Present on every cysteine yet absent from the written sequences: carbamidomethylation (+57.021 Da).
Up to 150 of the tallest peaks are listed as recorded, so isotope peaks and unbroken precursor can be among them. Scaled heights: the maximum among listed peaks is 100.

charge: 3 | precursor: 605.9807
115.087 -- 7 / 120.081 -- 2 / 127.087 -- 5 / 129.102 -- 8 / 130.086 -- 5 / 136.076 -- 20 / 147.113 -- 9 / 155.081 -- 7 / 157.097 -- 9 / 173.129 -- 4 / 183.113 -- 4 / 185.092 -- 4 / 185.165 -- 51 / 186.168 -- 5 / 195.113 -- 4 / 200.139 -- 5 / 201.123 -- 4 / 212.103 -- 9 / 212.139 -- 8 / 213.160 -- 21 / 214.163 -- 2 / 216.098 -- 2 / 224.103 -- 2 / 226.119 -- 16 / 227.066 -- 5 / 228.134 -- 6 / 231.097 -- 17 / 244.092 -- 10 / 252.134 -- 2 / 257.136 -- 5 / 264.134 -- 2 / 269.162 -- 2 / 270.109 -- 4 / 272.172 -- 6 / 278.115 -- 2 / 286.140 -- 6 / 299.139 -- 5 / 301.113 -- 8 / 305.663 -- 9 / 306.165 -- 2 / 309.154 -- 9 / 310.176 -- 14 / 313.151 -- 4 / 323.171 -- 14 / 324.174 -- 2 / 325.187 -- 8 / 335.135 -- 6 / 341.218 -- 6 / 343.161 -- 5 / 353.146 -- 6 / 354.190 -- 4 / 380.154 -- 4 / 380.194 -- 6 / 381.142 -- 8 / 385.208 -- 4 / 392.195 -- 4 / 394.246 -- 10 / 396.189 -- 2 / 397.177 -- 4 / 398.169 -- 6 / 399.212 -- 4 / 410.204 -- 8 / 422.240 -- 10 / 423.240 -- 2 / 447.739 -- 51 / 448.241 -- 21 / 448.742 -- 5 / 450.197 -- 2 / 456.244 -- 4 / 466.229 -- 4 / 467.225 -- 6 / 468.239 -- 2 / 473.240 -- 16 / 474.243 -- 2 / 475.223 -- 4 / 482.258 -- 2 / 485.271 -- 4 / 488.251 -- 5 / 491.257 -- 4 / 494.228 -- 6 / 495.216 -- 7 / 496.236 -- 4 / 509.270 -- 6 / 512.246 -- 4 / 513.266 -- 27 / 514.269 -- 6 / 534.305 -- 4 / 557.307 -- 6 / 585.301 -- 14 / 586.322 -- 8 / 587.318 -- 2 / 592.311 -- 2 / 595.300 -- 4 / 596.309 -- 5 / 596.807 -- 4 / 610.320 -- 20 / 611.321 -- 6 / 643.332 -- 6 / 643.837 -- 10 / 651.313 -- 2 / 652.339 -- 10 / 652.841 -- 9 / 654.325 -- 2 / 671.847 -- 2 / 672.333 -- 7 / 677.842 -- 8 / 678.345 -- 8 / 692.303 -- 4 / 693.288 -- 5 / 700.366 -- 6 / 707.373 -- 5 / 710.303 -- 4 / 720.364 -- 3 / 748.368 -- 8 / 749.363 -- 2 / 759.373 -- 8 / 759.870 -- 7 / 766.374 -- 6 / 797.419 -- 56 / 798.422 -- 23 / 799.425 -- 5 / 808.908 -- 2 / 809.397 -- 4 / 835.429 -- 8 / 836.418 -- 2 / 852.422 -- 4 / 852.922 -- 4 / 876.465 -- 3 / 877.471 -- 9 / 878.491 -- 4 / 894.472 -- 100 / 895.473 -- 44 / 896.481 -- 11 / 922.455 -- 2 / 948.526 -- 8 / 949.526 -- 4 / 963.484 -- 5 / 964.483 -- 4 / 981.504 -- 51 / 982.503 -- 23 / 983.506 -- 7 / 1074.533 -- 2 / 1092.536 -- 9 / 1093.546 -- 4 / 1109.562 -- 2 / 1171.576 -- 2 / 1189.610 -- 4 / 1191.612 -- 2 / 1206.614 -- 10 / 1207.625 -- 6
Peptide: IVQDGPPQSPPNIYYK, 99%
Modifications: none; Chemical formula: C84H126N20O25; Precursor mass error: -0.0 ppm; Protein match: Ephrin-B3 (EFNB3, Q15768); Residues: 324-339; Precursor neutral mass: 1814.920 Da; Order not shown by the fragments: I1-V2
Explained peaks: int. GP-CO 127.087, y1-H2O 129.102, y1-NH3 130.086, imm Y 136.076, y1 147.113, int. GP 155.081, int. SP-CO 157.097, int. SP 185.092, a2 185.165, a2 isotope 186.168, int. PP 195.113, int. VQ-CO 200.139, int. PN 212.103, b2 213.160, b2 isotope 214.163, int. QS 216.098, int. PQ 226.119, int. VQ 228.134, int. QD 244.092, int. GPP 252.134, int. DGP 270.109, int. QDG 301.113, int. PPN 309.154, y2 310.176, int. PQS 313.151, int. PPQ 323.171, int. PPQ isotope 324.174, int. PNI 325.187, b3 341.218, int. VQD 343.161, int. GPPQ 380.194, int. SPPN 396.189, int. QDGP 398.169, y6^2+ 399.212, int. PPQS 410.204, int. PPNI 422.240, int. PPNI isotope 423.240, y7^2+ 447.739, y7^2+ isotope 448.241, y7^2+ 2nd isotope 448.742, b4 456.244, y3 473.240, y3 isotope 474.243, a5 485.271, int. PNIY 488.251, y8^2+ 491.257, b5-NH3 496.236, b5 513.266, b5 isotope 514.269, int. PPNIY 585.301, y4 586.322, b6-H2O 592.311, y10-NH3^2+ 595.300, b6 610.320, b6 isotope 611.321, y11-H2O^2+ 643.332, int. PNIYY 651.313, y11^2+ 652.339, y11^2+ isotope 652.841, y12-H2O^2+ 671.847, y12-NH3^2+ 672.333, y5 700.366, b7 707.373, int. PPNIYY 748.368, y6 797.419, y6 isotope 798.422, y6 2nd isotope 799.425, b8 835.429, y7 894.472, y7 isotope 895.473, y7 2nd isotope 896.481, b9 922.455, y8-H2O 963.484, y8-H2O isotope 964.483, y8 981.504, y8 isotope 982.503, y8 2nd isotope 983.506, y9-NH3 1092.536, y9-NH3 isotope 1093.546, y9 1109.562, y10 1206.614, y10 isotope 1207.625

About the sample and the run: organism=Homo sapiens. MS2 fragmentation method: HCD.